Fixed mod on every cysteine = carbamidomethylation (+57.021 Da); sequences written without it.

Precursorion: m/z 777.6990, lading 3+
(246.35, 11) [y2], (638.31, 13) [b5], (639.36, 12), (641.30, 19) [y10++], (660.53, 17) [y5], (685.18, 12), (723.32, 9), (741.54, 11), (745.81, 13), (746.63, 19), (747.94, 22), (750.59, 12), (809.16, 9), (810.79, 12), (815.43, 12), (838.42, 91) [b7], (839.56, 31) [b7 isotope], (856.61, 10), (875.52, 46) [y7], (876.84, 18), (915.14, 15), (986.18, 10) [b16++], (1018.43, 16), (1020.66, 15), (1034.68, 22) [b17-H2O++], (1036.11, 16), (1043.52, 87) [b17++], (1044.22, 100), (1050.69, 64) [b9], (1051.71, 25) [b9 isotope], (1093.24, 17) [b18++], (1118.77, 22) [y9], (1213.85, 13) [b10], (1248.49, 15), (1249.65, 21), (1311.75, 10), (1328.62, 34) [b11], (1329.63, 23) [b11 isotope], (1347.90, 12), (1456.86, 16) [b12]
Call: RYTCGEAPDYDKSQWLDVK
How sure: 99%
Calculated monoisotopic mass: 2330.0637 Da; Bond coverage: 10 of 18; Taxon: Bos taurus; Neutral mass: 2330.075 Da; Residues the ladder does not order: R1-G5, E6-A7, P8-D9, S13-Q14, W15-L16

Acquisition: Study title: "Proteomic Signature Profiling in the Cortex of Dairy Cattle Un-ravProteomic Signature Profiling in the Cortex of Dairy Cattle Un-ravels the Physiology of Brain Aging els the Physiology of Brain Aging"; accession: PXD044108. The analysed material came from Bos taurus. The sample: material: brain cortex; health: healthy; treatment: aged (16-24 years). The peptides come from proteins digested with trypsin. The mass spectrometer used was LTQ Orbitrap, with CID as the fragmentation method. Expect fragment mass errors of up to 0.5 m/z.